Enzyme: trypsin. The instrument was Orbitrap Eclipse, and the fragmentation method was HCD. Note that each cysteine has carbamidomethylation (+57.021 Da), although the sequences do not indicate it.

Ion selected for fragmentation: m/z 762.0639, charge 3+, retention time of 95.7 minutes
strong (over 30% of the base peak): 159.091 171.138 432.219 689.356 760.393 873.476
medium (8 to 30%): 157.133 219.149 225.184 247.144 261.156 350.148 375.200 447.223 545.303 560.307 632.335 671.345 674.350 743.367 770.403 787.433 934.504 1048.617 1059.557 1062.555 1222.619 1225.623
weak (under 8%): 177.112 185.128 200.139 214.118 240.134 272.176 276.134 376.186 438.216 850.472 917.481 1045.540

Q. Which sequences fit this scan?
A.
#1 FVEALNLFQYWLAGSLGNNK (near certain)

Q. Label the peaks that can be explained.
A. AL-CO internal 157.133, immonium W 159.091, AL internal 185.128, a2 219.149, b2 247.144, y2 261.156, FQ internal 276.134, YW internal 350.148, y3 375.200, b3 376.186, y4 432.219, b4 447.223, y5 545.303, b5 560.307, y6 632.335, y7-H2O 671.345, b6 674.350, y7 689.356, y8-NH3 743.367, y8 760.393, b7-NH3 770.403, b7 787.433, y9 873.476, b8-NH3 917.481, b8 934.504, b9-NH3 1045.540, y10 1059.557, b9 1062.555, y11 1222.619, b10 1225.623

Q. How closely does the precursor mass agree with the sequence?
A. The deviation from the calculated m/z of 762.0635 is +0.5 ppm.

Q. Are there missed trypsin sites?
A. None.